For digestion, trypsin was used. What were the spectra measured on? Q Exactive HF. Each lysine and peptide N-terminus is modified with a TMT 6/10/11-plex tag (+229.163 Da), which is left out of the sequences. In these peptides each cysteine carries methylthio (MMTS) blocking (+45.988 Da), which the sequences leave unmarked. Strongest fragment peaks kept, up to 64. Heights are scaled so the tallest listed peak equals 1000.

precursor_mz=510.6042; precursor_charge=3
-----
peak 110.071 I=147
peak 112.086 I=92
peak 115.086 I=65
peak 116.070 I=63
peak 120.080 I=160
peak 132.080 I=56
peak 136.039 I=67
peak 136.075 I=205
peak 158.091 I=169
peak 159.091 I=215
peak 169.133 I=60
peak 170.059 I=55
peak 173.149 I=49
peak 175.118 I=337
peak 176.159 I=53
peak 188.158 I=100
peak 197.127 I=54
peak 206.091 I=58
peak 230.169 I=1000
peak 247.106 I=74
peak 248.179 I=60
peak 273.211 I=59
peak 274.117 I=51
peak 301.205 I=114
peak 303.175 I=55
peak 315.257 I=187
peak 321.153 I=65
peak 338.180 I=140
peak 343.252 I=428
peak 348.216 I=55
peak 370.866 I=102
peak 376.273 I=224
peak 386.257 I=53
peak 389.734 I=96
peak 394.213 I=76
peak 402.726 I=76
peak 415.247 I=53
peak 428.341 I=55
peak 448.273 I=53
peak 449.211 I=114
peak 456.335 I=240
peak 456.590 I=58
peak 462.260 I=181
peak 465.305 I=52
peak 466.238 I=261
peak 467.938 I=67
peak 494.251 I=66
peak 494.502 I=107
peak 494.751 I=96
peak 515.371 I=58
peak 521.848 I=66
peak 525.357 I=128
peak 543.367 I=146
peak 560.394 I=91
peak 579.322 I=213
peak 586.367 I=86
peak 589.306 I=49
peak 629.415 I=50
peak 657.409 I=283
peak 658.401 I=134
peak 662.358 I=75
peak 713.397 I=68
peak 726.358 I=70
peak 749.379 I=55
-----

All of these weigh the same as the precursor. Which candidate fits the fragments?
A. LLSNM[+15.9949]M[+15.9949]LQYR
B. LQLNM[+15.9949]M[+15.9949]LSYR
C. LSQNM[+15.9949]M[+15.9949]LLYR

A
The b and y ion matches total 9 for A, 3 for B and 3 for C.

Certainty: 0.99
Peak assignments: 175.12 y1; 338.18 y2; 466.24 y3; 579.32 y4; 726.36 y5; 343.25 b1; 456.34 b2; 543.37 b3; 657.41 b4; 158.09 y1-17; 321.15 y2-17; 449.21 y3-17; 662.36 y5-64; 525.36 b3-18; 315.26 a1; 428.34 a2; 515.37 a3; 629.42 a4; 112.09 immonium R-17; 136.08 immonium Y; 230.17 tag ion